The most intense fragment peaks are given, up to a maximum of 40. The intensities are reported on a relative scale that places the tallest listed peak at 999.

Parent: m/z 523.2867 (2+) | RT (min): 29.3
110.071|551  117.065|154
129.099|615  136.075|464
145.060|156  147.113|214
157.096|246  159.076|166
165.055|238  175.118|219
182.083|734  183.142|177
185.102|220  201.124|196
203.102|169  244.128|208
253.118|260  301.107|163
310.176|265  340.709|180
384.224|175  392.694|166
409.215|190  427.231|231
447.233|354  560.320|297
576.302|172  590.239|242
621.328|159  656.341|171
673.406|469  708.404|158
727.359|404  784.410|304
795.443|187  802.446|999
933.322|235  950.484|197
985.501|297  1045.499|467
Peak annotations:
* 802.45 = y6+
* 110.07 = H immonium
* 673.41 = y5+
* 136.08 = Y immonium
* 447.23 = y3+
* 560.32 = y4+
* 310.18 = y2+
* 147.11 = y1+
* 244.13 = b3+
* 145.06 = b2+
* 117.07 = a2+
Matches:
  SGVELLHYK (near certain)
Modified residues: none
Chemical formula: C48H76N12O14
Mass error: -1.5 ppm
Intensity explained: 36%
Bonds covered: 7 of 8
Order taken from the database: S1-G2

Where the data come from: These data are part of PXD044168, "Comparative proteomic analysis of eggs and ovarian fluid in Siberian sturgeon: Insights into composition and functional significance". The sample was sourced from Acipenser baerii. Comparative proteomic study of eggs and ovarian fluid collected from the same five hormonally stimulated Siberian sturgeon females in the spawning season. The aim was to characterise the protein composition of both materials and identify differentially abundant proteins and their functions. Protein digestion was performed with trypsin. Which instrument? Orbitrap Exploris 480.